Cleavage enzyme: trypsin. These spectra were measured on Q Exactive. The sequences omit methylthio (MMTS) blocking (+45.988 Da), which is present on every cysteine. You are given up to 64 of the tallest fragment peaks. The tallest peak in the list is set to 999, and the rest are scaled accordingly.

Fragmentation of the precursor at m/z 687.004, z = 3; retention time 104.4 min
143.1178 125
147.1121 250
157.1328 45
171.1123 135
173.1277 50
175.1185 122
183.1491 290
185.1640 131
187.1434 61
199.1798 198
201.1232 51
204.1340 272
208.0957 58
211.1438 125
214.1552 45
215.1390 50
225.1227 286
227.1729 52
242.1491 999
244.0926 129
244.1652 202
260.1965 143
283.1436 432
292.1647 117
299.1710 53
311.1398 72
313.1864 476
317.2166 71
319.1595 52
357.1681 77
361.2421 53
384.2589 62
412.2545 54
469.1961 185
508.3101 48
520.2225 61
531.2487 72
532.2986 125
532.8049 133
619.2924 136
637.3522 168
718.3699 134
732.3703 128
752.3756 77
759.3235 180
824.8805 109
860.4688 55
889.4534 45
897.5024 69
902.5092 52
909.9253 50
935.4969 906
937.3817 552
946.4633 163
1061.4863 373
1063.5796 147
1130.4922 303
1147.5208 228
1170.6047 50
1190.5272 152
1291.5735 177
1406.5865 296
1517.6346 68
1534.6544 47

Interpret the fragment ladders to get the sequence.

The 3+ precursor ion, m/z 687.004, has neutral mass 2057.990 Da.

We read the y series from the C-terminus, starting from water plus a proton (19.018):
y1 147.1121: +128.0943 = K
y2 260.1965: +113.0844 = L/I
y3 361.2421: +101.0456 = T
y4 508.3101: +147.0680 = F
y5 637.3522: +129.0421 = E
y6 752.3756: +115.0234 = D
y8 946.4633: +194.0877 = a mass that would fit G + H, or P + P
y9 1061.4863: +115.0230 = maybe D
y10 1190.5272: +129.0409 = E
y11 1291.5735: +101.0463 = T
y12 1406.5865: +115.0130 = D
y13 1534.6544: +128.0679 = Q
Subtract the last y ion from the whole peptide (MH+): 524.34 = an unresolved gap

b ladder (N-terminus first), start = proton (1.007):
b2 242.1491: +241.1418 = a mass that would fit L/I + Q
b3 313.1864: +71.0373 = A
b4 412.2545: +99.0681 = V

Given the precursor mass, the b ion at 412.2545 and the y ion at 1534.6544 break bonds that are 113.10 apart: L/I

That gives [241.1418 Da]AVLQDTE[115.0230 Da][194.0877 Da]DEFTLK; these steps do not settle the rest. L = Leu or Ile.

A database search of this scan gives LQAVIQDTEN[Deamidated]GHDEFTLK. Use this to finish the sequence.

241.1418 Da is LQ, whose residues add up to 241.143.
115.0230 Da is N[Deamidated], whose residues add up to 115.027.
194.0877 Da is GH, whose residues add up to 194.080.
The whole peptide comes to 2057.991 Da, against 2057.990 measured.

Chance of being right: 99%
Identified fragments: 147.1121: y1 | 260.1965: y2 | 361.2421: y3 | 508.3101: y4 | 637.3522: y5 | 752.3756: y6 | 946.4633: y8 | 1061.4863: y9 | 531.2487: y9^2 | 1190.5272: y10 | 1291.5735: y11 | 1406.5865: y12 | 1534.6544: y13 | 242.1491: b2 | 313.1864: b3 | 412.2545: b4 | 1517.6346: y13-NH3 | 759.3235: y13-NH3^2 | 225.1227: b2-NH3 | 214.1552: a2 | 384.2589: a4 | 299.1710: int QAV